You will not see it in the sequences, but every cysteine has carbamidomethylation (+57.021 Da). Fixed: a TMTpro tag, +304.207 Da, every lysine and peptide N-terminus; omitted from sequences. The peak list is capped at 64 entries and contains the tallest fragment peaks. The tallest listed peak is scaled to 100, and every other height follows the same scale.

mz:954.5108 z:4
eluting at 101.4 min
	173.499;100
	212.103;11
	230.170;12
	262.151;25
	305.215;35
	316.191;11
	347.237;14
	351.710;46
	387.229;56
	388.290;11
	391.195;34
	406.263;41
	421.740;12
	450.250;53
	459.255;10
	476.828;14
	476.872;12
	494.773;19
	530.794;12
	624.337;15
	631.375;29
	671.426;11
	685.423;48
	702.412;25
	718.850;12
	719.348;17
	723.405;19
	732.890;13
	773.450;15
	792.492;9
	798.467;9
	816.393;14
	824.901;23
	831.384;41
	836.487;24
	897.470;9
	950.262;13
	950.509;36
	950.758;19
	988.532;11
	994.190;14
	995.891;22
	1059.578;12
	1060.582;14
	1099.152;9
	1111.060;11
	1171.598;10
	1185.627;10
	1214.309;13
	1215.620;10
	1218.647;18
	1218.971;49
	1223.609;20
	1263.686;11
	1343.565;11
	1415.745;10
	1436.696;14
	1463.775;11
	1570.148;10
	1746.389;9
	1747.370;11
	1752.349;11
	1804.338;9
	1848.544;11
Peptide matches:
1. TSMVITKPEGQEQSQVAEKPVEDESR | highly likely
PTMs: only the fixed ones
Elemental formula: C144[13C]21H275N37[15N]6O56S
Calculated monoisotopic mass: 3814.0240 Da
Precursor mass error: -2.6 ppm
From protein: Inter-alpha-trypsin inhibitor heavy chain H4 (ITIH4, Q3T052)
Position in protein: 590-615
Taxon: Bos taurus
Termini: one end was not made by the enzyme
Assigned peaks: y2 (262.151), cleaved tag (305.215), y3 (391.195), b1 (406.263), b3 (624.337), b7^2 (685.423), b4 (723.405), b9^2 (798.467), y7 (831.384), b5 (836.487), prec-NH3^4 (950.262), prec-NH3^4+i (950.509), prec-NH3^4+2i (950.758), b25^3 (1214.309), y19^2 (1223.609), y8 (1263.686), y10 (1463.775)

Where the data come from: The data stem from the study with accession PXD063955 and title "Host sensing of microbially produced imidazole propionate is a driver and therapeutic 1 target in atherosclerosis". Material from Mus musculus was analysed. Protease for the digest: trypsin. Spectra were acquired by HCD fragmentation; the instrument was Orbitrap Fusion.